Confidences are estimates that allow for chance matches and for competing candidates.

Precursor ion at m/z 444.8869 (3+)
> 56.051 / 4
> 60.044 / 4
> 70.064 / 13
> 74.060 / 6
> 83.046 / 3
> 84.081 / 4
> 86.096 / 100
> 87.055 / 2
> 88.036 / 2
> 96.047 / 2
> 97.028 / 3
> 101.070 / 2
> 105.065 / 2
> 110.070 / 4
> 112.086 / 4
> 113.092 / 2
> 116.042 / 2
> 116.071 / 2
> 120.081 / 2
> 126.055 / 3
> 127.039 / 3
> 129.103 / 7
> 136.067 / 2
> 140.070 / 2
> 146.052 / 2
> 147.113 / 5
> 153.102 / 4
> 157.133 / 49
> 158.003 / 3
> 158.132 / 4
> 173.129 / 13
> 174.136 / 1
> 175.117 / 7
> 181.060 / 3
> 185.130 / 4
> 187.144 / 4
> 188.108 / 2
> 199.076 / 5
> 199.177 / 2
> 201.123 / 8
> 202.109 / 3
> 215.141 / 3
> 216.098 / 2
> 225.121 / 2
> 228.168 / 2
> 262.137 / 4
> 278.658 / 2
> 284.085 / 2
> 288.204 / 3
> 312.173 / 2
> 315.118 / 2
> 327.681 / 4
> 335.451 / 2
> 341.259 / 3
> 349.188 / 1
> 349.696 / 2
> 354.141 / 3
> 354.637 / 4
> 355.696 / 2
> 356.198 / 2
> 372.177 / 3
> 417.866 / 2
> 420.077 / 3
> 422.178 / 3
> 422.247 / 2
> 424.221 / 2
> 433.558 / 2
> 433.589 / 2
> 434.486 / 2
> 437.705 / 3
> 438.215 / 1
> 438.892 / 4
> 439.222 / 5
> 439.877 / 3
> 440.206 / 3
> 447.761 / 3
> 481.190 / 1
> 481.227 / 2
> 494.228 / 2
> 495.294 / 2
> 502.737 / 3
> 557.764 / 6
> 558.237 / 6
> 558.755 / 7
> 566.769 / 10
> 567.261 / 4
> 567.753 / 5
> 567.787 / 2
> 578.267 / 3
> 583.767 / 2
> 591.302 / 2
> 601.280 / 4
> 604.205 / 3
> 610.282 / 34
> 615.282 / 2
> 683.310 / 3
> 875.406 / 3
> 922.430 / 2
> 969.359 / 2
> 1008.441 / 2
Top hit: LSQEFHSLEDK
Match probability: 99%
PTMs: none; Molecular formula: C58H89N15O21; Monoisotopic mass: 1331.6357 Da; Bond coverage: 7 of 10; Measured neutral mass: 1331.639 Da; Order taken from the database: F5-H6, S7-E9
Annotation: 86.096 = Imm-L/I, 610.282 = y10++, 173.129 = a2, 566.769 = y9++, 201.123 = b2, 129.103 = y1-H2O, 557.764 = y9-H2O++, 74.060 = y1++, 147.113 = y1, 262.137 = y2, 110.070 = Imm-H, 84.081 = Imm-K-NH3, 601.280 = y10-H2O++, 60.044 = Imm-S, 502.737 = y8++, 440.206 = b4-H2O, 120.081 = Imm-F, 101.070 = Imm-Q, 591.302 = y5, 216.098 = int(SQ), 494.228 = y8-NH3++, 438.215 = y7++

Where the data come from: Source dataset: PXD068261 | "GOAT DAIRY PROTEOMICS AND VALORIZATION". The sample comes from Capra hircus. Recorded for this sample: strain: Murciano-Granadina; material: mature milk whey; time: full lactation; method: reversed-phase LC-MS/MS, positive mode, Q-TOF. Digested with trypsin.